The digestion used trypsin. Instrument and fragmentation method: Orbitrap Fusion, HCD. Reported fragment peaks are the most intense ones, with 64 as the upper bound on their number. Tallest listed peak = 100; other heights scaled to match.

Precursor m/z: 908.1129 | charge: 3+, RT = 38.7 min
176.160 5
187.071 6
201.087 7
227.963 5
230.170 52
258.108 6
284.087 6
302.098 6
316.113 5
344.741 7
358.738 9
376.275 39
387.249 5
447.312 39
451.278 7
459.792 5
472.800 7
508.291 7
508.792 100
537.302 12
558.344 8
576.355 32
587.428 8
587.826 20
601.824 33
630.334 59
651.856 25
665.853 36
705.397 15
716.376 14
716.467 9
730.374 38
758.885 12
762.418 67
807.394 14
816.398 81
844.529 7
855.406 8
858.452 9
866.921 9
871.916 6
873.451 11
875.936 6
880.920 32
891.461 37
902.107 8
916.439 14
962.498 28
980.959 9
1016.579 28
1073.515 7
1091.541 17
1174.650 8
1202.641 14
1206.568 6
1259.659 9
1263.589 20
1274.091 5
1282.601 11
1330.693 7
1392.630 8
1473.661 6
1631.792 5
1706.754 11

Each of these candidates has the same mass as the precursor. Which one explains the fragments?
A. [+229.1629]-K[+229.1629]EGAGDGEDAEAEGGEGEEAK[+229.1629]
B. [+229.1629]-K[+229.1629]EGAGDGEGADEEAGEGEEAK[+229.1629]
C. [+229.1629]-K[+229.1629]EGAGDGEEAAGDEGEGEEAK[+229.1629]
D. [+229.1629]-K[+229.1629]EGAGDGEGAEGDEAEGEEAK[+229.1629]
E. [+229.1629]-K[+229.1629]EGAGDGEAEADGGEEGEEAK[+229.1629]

D = [+229.1629]-K[+229.1629]EGAGDGEGAEGDEAEGEEAK[+229.1629]. Per candidate, the matched b and y ions number 20 for A, 25 for B, 20 for C, 34 for D and 20 for E.

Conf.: 0.99
Interpreted peaks: 508.792 b6++, 816.398 b13++, 762.418 y5+, 630.334 b9++, 230.170 tag ion, 447.312 y2+, 376.275 y1+, 730.374 b11++, 891.461 y6+, 665.853 b10++, 601.824 b8++, 880.920 b14++, 576.355 y3+, 1016.579 b6+, 962.498 y7+, 1263.589 y10+, 1091.541 y8+, 705.397 y4+, 916.439 b15++, 807.394 b13-H2O++, 1202.641 b8+, 537.302 b7++, 758.885 b12++, 873.451 y6-H2O+, 1706.754 y15+, 980.959 b16++, 1259.659 b9+, 358.738 b2++, 716.467 b2+, 587.428 b1+, 902.107 p-H2O+++, 558.344 y3-H2O+, 1174.650 a8+, 1392.630 y11+, 844.529 b4+, 451.278 b5++, 201.087 int(AE), 1330.693 b10+, 871.916 b14-H2O++, 187.071 int(EG), 258.108 int(EGA), 1206.568 y9+, 302.098 int(DGE), 284.087 int(DGE-H2O), 387.249 b3++, 316.113 int(DEA), 1631.792 b13+